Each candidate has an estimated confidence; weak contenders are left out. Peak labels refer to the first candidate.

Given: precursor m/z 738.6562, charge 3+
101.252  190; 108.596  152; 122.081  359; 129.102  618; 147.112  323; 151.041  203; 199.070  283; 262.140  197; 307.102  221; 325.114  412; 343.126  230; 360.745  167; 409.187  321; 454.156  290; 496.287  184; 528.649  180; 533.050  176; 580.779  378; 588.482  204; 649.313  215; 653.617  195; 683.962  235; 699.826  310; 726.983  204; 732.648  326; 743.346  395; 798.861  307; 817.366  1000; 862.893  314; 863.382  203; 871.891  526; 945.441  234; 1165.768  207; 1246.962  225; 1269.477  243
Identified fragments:
817.366	y8+
129.102	y1-H2O+
871.891	y16++
325.114	b4-H2O+
743.346	y14++
580.779	y11++
732.648	precursor-H2O+++
147.112	y1+
409.187	y8++
862.893	y16-H2O++
699.826	y13++
798.861	y15-NH3++
454.156	b5-H2O+
1269.477	b12+
343.126	b4+
649.313	y12++
863.382	y16-NH3++
262.140	y2+
Plausible peptides: {"(-17.03)-QGSSEEQSTHSQKPEGGSQDK": 0.99}
Molecular formula: C87H136N28O40
Theoretical neutral mass: 2212.9469 Da
Precursor error: -0.0 ppm
Protein: Tim44-like domain-containing protein (AXG93_4605s1260, A0A176WM79)
Position in protein: 57-77
Order taken from the database: Q1-S4, E6-Q7, S11-Q12, P14-Q19

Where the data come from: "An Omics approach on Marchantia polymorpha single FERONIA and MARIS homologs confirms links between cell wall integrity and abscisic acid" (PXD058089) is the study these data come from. Sample from Marchantia polymorpha. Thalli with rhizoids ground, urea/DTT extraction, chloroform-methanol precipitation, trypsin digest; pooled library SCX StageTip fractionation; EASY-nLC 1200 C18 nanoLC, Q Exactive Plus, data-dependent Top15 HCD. The sample: run type: fraction series; material: thallus with rhizoids; pooled conditions: Tak-1, Tak-2, Mpfer-1, Mpmri-1; extract: strong cation exchange fractionation; fraction: SCX fraction 6. Digestion protease: trypsin. MS/MS on Q Exactive Plus, fragmentation by HCD.